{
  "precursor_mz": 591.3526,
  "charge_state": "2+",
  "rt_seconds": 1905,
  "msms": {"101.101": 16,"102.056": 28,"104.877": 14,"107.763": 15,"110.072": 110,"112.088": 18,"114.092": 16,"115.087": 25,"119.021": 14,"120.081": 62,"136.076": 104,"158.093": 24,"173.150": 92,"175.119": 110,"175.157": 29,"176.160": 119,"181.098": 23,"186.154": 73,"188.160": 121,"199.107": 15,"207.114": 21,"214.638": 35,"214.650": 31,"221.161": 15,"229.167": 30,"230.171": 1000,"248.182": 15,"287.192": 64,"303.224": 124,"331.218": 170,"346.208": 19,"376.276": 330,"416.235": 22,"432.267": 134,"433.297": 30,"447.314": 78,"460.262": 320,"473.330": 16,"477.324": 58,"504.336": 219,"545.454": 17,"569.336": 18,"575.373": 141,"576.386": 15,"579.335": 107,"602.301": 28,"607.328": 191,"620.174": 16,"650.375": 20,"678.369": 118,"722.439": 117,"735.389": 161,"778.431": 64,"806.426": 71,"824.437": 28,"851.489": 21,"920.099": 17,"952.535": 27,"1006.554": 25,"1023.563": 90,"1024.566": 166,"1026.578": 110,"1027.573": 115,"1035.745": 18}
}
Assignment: (tmt)-TEFAGAK(tmt)
How sure: 99%
Next best: -
Modifications: a TMT 6/10/11-plex tag on the N-terminus and a TMT 6/10/11-plex tag on K7 | Chemical formula: C48[13C]8H90N10[15N]2O15 | Intensity explained: 64% | Cleavages seen: 6 of 6 | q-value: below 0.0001 | Source protein: Mitochondrial import inner membrane translocase subunit TIM44 (Timm44, O35857) | Location: 211-217 | Organism: Mus musculus | Measured neutral mass: 1180.691 Da | Order not shown by the fragments: none
Marked peaks: 102.056 is imm(E), 120.081 is imm(F), 230.171 is tag ion, 303.224 is a1, 331.218 is b1, 376.276 is y1, 432.267 is a2, 447.314 is y2, 460.262 is b2, 504.336 is y3, 575.373 is y4, 579.335 is a3, 607.328 is b3, 650.375 is a4, 678.369 is b4, 722.439 is y5, 735.389 is b5, 778.431 is a6, 806.426 is b6, 851.489 is y6

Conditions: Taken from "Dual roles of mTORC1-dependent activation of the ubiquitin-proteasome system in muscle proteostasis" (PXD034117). The origin of the sample is Mus musculus. Experimental condition: material: skeletal muscle. Peptides were generated by digestion with trypsin. Spectra from Q Exactive HF.